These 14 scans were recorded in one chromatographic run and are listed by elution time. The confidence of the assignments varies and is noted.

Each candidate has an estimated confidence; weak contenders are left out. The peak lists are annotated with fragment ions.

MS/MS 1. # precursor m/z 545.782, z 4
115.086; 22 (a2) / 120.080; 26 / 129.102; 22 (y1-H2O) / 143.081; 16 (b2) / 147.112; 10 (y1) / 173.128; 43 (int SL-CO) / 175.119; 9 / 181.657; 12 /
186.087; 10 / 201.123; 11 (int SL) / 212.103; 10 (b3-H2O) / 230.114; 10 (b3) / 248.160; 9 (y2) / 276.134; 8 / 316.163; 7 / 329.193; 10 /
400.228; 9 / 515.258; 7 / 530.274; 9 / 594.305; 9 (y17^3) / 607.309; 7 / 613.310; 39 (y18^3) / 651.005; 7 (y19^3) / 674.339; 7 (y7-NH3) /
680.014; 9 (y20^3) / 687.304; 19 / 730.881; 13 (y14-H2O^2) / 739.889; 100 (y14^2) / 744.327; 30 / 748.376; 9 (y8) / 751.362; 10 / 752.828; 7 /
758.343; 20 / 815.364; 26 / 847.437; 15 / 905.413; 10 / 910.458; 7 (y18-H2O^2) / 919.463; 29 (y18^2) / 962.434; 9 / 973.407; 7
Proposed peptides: {"AASLGSSQPSRPH(+57.02)VGEAATATK": "less likely, 30%", "AASLGSSQPSRPHVGE(+57.02)AATATK": "less likely, 5%"}

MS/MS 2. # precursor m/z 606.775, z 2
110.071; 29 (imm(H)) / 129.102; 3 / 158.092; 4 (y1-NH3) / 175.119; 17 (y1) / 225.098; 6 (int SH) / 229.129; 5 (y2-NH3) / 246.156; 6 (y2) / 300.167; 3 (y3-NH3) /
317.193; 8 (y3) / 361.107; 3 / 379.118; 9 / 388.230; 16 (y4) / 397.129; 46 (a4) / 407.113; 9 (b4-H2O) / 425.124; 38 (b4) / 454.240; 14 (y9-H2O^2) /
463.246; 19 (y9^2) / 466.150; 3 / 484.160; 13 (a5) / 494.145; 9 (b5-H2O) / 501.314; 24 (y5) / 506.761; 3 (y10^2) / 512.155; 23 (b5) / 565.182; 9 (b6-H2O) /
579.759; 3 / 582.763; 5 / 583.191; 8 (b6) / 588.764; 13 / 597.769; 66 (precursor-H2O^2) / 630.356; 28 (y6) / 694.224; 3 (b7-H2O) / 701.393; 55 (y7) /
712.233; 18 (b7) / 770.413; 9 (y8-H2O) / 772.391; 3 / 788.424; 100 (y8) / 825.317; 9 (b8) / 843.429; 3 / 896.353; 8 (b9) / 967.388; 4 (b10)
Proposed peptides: {"C(+39.99)GSHSAELAAAR": "more likely than not, 75%"}

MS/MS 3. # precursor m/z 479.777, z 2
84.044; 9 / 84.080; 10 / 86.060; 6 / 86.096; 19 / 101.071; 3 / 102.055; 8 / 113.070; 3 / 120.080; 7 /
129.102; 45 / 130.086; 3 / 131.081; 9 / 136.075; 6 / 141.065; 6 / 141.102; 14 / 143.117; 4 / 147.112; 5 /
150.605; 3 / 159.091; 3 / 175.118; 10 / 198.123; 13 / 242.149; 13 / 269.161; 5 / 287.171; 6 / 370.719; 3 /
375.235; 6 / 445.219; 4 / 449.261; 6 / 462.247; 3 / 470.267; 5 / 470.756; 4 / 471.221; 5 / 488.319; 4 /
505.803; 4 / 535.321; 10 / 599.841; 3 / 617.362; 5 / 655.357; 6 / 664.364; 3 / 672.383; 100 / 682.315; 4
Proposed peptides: no confident match

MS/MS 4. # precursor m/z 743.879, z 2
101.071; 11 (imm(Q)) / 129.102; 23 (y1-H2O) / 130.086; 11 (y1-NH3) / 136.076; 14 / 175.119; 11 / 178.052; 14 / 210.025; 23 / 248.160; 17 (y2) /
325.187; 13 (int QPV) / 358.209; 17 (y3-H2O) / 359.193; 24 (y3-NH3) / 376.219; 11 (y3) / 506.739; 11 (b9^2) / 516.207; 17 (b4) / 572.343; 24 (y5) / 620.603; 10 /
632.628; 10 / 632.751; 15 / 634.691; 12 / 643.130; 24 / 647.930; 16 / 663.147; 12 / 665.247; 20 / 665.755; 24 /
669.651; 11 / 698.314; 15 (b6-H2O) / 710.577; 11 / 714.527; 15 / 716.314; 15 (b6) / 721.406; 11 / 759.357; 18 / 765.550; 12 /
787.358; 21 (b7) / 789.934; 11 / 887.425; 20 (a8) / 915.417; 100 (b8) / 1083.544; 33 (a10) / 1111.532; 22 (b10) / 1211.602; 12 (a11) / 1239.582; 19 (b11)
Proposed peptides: {"(+27.99)-SREDLSAQPVQTK": "more likely than not, 75%", "S(+27.99)REDLSAQPVQTK": "less likely, 10%"}
Protein match: Tight junction protein 1 (Tjp1, P39447)

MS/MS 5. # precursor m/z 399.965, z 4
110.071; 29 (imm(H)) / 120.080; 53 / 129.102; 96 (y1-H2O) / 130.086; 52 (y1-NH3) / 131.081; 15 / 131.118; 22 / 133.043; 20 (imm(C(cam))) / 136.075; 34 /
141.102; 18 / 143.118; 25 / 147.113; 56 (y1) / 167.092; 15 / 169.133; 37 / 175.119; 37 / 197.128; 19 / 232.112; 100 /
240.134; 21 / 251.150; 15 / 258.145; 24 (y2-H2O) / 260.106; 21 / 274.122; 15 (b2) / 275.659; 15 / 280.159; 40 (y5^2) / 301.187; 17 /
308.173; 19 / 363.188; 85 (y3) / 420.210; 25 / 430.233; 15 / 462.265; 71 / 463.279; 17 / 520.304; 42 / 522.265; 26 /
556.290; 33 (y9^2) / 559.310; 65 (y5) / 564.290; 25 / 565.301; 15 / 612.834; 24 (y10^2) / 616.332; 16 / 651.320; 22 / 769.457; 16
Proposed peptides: {"LC(+57.02)VLH(+57.02)EKTPVSEK": "less likely, 35%", "LC(+57.02)VLHE(+57.02)KTPVSEK": "less likely, 25%", "LC(+57.02)VLHEK(+57.02)TPVSEK": "less likely, 10%"}

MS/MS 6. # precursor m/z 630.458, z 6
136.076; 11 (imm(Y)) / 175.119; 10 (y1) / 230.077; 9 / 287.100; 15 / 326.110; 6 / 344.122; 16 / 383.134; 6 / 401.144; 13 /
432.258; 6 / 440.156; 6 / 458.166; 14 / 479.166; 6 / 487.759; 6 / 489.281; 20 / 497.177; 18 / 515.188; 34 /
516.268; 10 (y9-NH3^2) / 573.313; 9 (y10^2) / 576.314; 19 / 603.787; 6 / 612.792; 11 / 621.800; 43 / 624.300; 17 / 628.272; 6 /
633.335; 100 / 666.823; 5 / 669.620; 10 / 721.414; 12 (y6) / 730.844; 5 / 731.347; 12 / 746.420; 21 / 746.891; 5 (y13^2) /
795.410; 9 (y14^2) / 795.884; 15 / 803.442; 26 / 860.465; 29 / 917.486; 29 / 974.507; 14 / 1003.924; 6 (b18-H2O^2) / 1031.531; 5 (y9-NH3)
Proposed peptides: {"SSEPVREDSSGM(+15.99)HHENQTYPPYSPQAQPQAIHR at M+1": "about even, 55%"}

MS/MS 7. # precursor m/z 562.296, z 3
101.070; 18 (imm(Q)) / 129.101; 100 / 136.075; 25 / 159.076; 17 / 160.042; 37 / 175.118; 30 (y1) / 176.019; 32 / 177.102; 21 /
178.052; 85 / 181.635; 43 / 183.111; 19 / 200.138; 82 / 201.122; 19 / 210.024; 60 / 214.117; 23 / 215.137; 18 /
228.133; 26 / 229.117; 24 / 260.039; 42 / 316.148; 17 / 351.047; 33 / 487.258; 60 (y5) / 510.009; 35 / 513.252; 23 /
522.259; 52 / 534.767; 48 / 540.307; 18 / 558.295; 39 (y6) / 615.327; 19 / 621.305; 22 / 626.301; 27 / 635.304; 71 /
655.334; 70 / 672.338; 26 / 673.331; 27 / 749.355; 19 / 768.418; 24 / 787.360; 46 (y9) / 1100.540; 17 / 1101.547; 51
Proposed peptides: {"VKAFGPGLQGGN(+0.98)AGSPAR": "more likely than not, 80%"}

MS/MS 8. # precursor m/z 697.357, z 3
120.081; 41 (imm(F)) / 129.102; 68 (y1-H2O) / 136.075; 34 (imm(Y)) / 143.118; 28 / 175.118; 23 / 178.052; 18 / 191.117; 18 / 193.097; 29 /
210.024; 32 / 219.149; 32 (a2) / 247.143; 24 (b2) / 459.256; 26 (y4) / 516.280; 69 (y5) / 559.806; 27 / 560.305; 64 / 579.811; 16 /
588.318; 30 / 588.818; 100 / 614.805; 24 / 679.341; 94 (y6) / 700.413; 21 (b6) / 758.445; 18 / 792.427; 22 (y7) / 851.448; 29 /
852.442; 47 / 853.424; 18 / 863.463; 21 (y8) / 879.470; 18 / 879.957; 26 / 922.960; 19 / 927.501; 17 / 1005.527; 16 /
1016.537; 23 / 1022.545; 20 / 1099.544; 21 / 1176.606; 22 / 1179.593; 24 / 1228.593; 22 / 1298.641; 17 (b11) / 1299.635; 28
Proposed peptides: {"VFLRPSPED(+57.02)EAIYGPNTK": "less likely, 15%", "VFLRPSPE(+57.02)DEAIYGPNTK": "less likely, 15%", "VFLRPSPEDE(+57.02)AIYGPNTK": "less likely, 10%"}

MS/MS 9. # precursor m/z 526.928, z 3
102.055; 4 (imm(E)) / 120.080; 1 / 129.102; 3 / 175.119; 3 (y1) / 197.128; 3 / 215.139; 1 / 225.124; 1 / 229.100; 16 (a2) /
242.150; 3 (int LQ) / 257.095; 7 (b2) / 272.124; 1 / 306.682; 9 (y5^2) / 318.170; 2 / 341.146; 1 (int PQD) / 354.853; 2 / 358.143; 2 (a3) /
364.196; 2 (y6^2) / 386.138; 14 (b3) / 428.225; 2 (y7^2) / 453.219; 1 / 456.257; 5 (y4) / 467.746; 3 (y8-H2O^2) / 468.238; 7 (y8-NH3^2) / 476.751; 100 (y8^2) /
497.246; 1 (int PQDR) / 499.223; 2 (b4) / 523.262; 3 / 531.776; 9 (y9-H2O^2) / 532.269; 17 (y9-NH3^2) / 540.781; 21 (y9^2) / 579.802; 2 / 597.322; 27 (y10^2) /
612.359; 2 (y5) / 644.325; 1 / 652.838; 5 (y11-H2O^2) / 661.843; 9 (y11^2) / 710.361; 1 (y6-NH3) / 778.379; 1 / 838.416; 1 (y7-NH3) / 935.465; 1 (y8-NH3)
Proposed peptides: {"C(+39.99)LELQPQDRPPSR": "more likely than not, 75%"}

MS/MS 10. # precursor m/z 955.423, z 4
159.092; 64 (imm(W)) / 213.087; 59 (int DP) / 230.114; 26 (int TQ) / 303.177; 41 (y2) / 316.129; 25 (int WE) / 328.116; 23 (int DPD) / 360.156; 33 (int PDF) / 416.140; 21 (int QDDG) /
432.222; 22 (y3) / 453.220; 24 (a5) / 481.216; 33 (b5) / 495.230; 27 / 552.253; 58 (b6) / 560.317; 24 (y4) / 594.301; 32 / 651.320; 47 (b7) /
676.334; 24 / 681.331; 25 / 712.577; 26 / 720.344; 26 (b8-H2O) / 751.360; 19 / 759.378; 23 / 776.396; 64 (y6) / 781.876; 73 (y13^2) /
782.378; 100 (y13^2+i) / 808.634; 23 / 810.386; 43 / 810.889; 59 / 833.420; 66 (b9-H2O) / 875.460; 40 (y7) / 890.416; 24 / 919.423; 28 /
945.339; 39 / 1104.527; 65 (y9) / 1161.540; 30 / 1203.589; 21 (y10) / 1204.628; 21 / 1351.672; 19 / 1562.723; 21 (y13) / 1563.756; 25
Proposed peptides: {"(+57.02)-ASAGHAVSITQDDGGADDWETDPDFVNDVSEKEQR": "less likely, 25%", "ASAGH(+57.02)AVSITQDDGGADDWETDPDFVNDVSEKEQR": "less likely, 15%"}

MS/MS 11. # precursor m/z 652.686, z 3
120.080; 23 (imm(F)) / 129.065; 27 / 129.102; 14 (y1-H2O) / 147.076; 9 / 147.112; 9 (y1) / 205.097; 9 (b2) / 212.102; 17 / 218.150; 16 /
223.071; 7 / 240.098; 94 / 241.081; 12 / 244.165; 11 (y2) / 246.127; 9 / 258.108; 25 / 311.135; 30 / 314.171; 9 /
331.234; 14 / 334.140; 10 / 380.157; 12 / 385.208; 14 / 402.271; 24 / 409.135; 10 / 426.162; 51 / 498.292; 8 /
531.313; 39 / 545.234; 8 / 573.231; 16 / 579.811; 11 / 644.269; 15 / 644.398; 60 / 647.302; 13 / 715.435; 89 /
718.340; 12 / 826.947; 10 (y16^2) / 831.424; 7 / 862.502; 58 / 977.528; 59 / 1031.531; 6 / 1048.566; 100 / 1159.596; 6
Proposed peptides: {"FGVSGIKAE(+57.02)GPDVAVDLPK": "less likely, 10%", "FGVSGIKAEGPD(+57.02)VAVDLPK": "less likely, 10%", "FGVSGIKAEGPDVAVD(+57.02)LPK": "less likely, 10%"}

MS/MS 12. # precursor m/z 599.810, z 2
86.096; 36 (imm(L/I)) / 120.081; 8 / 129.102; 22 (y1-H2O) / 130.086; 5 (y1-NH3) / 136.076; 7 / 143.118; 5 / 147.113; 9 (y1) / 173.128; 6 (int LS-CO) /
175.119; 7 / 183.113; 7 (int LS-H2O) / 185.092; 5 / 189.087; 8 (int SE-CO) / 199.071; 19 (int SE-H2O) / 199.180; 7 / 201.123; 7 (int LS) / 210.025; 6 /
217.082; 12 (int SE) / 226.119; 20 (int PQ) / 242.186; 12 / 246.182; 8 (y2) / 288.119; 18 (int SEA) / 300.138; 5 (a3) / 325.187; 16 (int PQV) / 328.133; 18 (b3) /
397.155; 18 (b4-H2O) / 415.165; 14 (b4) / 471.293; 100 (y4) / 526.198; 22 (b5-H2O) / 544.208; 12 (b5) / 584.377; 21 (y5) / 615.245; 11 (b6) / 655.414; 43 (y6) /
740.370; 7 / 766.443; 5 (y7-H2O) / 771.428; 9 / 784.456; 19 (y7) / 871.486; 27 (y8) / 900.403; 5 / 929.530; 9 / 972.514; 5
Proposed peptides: {"C(+39.99)ALSEALPQVK": "more likely than not, 70%"}

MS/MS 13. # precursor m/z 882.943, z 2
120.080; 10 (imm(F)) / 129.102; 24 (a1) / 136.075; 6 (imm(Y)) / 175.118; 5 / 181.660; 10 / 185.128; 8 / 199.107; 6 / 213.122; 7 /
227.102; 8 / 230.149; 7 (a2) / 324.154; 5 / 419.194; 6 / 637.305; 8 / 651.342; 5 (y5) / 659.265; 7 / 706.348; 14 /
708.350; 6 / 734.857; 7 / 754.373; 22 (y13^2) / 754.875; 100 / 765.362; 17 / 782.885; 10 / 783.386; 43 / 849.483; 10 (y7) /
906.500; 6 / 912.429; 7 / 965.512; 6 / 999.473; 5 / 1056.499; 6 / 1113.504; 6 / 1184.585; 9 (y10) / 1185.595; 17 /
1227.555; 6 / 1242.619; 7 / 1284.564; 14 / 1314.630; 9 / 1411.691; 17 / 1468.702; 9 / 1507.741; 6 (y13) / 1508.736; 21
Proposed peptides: {"(+57.02)-VTPPEGYDVVTVFRE": "about even, 40%"}

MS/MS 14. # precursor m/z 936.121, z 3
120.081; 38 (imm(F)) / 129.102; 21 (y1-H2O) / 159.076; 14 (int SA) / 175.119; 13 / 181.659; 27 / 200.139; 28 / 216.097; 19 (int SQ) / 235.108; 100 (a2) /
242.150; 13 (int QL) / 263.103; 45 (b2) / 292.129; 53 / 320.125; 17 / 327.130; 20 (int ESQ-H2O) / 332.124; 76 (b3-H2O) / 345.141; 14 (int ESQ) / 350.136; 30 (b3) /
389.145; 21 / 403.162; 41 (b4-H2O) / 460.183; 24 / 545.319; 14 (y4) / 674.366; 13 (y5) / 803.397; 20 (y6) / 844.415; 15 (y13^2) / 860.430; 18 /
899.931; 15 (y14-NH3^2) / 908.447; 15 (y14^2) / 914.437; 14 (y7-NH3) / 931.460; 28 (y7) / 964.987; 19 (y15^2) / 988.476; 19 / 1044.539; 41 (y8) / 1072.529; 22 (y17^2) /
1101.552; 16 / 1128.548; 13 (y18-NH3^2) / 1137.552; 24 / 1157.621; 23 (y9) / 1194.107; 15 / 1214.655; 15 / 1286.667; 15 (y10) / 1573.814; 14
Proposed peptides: {"DFSALESQLQD(+57.02)TQELLQEENRQK": "more likely than not, 65%"}

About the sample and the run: Sample source (organism): Mus musculus. Sample details: material: keratinocytes; genotype: Cre-inducible TurboID-MAP3K1 transgenic. The protein sample was treated with trypsin for digestion. Instrument: Orbitrap Eclipse, HCD.